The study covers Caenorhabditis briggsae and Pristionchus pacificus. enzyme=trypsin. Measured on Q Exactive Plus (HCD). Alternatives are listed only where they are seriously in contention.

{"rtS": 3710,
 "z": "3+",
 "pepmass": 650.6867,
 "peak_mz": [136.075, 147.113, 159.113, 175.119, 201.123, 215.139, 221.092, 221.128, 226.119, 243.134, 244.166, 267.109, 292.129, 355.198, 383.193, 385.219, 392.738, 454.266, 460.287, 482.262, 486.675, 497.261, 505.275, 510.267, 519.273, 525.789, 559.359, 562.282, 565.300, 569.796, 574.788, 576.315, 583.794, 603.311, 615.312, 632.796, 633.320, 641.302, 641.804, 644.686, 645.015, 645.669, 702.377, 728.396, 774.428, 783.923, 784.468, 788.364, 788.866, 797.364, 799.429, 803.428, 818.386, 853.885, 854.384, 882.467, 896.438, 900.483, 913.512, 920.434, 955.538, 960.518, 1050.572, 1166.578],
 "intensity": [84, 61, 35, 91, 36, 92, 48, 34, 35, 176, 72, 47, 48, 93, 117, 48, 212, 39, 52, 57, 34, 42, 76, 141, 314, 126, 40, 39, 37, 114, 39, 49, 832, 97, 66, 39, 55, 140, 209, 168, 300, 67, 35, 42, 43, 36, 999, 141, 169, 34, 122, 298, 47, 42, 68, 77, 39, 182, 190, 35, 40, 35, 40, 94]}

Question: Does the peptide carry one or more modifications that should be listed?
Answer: Negative.

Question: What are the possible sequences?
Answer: RLDTELATHEPQVSVVR
Chance of being right: 0.99
Other possibilities: -

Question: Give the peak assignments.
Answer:
- 175.119: y1+
- 215.139: int. EL-CO
- 226.119: int. PQ
- 243.134: int. EL
- 267.109: int. HE
- 385.219: b3+
- 392.738: y7++
- 460.287: y4+
- 510.267: b9-H2O++
- 519.273: b9++
- 525.789: y9++
- 559.359: y5+
- 574.788: b10-H2O++
- 576.315: y10++
- 583.794: b10++
- 603.311: y11-NH3++
- 615.312: b5+
- 644.686: precursor-H2O+++
- 645.015: precursor-NH3+++
- 728.396: b6+
- 784.468: y7+
- 799.429: b7+
- 882.467: b8-H2O+
- 900.483: b8+
- 913.512: y8+
- 1050.572: y9+
- 1166.578: b10+

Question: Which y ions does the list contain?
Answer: y1, y4, y5, y7, y8, y9 and y10.

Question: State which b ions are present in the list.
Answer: b3, b5, b6, b7, b8, b9 and b10.

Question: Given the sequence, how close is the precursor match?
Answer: That is an error of +2.7 ppm, since the calculated m/z is 650.6850.

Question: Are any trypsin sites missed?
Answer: Missed sites: 1, after R1.